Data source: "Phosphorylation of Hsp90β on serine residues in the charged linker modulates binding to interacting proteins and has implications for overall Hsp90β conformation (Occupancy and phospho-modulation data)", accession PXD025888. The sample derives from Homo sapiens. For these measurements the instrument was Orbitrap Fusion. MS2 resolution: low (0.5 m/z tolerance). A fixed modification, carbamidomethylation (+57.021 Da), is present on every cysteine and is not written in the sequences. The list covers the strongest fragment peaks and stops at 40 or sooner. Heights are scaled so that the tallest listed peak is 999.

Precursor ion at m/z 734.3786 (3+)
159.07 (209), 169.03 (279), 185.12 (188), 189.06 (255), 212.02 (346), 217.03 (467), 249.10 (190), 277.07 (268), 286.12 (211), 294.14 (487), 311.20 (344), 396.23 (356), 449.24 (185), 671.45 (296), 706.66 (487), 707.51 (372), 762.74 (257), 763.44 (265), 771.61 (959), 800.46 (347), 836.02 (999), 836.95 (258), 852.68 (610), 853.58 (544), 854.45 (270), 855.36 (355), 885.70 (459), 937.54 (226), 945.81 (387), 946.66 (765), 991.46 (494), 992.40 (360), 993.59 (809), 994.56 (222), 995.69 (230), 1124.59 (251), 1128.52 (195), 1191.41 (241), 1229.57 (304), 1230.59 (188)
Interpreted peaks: 159.07 imm. W; 212.02 b2; 249.10 b4²⁺; 311.20 b3; 449.24 y3; 771.61 y13²⁺; 852.68 y14²⁺; 945.81 y15²⁺; 991.46 y8; 992.40 y8+i; 995.69 y16²⁺; 1128.52 y9; 1229.57 y10; 1230.59 y10+i
Possible sequences: {"NPVWYQALTHGLNEEQR[+10.0083]K[+8.0142]": "99%"}
Matched intensity: 33% | Backbone bonds with an ion: 8 of 17 | Neutral mass: 2200.114 Da